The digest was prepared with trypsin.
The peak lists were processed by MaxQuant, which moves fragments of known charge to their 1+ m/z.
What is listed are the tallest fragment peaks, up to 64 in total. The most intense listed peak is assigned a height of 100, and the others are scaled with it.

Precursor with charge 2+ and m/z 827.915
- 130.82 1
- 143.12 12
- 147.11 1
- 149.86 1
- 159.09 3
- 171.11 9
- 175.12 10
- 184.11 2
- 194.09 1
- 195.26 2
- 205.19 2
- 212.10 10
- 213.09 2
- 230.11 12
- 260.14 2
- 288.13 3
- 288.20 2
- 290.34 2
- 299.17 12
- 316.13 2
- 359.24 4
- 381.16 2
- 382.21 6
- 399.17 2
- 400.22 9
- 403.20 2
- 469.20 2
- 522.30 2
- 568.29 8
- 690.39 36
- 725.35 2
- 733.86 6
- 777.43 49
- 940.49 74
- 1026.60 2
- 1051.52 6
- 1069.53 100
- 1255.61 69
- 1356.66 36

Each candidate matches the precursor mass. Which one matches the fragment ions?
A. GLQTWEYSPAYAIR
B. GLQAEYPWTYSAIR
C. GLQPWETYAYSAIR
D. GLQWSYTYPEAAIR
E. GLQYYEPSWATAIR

A fits best.

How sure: 99%
Interpreted peaks: 143.12 -> a2, 159.09 -> imm W, 171.11 -> b2, 175.12 -> y1, 212.10 -> QT-H2O internal, 230.11 -> QT internal, 260.14 -> TW-CO internal, 288.13 -> TW internal, 288.20 -> y2, 299.17 -> b3, 316.13 -> WE internal, 359.24 -> y3, 382.21 -> b4-H2O, 400.22 -> b4, 403.20 -> PAYA internal, 522.30 -> y4, 568.29 -> b5-H2O, 690.39 -> y6, 733.86 -> y12-H2O^2, 777.43 -> y7, 940.49 -> y8, 1051.52 -> y9-H2O, 1069.53 -> y9, 1255.61 -> y10, 1356.66 -> y11